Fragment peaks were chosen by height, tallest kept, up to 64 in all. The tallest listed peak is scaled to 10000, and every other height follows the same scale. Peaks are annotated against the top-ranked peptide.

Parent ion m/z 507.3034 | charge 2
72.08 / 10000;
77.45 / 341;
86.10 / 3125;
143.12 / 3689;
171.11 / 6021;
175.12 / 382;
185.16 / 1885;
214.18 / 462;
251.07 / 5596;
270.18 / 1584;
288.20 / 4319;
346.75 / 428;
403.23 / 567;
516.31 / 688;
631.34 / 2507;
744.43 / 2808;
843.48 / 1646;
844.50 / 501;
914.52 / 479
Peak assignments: 175.12 (y1+ +R) | 288.20 (y2+ +L) | 403.23 (y3+ +D) | 516.31 (y4+ +L) | 631.34 (y5+ +D) | 744.43 (y6+ +I) | 843.48 (y7+ +V) | 914.52 (y8+ +A) | 171.11 (b2+ +VA) | 270.18 (b3+ +V) | 143.12 (a2+) | 72.08 (V immonium) | 86.10 (L/I immonium)
Assignment: VAVIDLDLR (99%)
Modifications: none; Precursor mass error: +0.5 ppm; Explained intensity: 80%; Backbone bonds with an ion: 8 of 8; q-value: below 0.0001; Protein's organism: Caulobacter vibrioides; Neutral mass: 1012.592 Da; Residues the ladder does not order: none

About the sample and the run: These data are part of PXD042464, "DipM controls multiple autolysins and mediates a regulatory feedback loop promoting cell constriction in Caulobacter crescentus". The sample material stems from Caulobacter vibrioides. Recorded for this sample: strain: NA1000 derivative; material: cells; extract: anti-FLAG co-immunoprecipitation after formaldehyde crosslinking. The proteins underwent trypsin digestion. Precursors were fragmented using HCD; instrument: Q Exactive Plus.